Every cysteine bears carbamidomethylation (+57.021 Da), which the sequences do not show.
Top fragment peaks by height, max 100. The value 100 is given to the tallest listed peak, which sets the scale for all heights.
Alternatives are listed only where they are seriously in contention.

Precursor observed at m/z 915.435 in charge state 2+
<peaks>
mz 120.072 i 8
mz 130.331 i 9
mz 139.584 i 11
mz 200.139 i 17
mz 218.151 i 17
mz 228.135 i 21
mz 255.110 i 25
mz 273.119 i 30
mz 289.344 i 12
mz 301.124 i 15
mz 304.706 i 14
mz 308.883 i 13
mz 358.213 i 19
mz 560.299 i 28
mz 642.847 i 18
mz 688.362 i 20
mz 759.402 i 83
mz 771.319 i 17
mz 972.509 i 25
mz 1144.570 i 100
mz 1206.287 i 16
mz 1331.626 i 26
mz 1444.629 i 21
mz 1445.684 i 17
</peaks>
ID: GTNLNDAGDNVAQNEVAK
Est. probability: 90%
Not ruled out: none
Modified residues: none; Explained intensity: 63%; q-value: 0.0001; Protein: Vesicle-associated membrane protein/synaptobrevin-binding protein isoform X1 (LOC113494037, A0A7E5VI16); Precursor neutral mass: 1828.855 Da; Order not shown by the fragments: G1-N3, L4-A7, G8-D9, N10-V11, N14-V16, A17-K18
Annotation:
218.151: y2
560.299: y5
688.362: y6
759.402: y7
972.509: y9
1144.570: y11
273.119: b3
200.139: y2-18
255.110: b3-18
228.135: NL internal

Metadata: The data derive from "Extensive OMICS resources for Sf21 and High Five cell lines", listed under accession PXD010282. Organisms in this study: Spodoptera frugiperda and Trichoplusia ni. Proteins were subjected to digestion with trypsin. These are deconvoluted peaks, so an ion of higher charge, the precursor included, can appear at its 1+ m/z.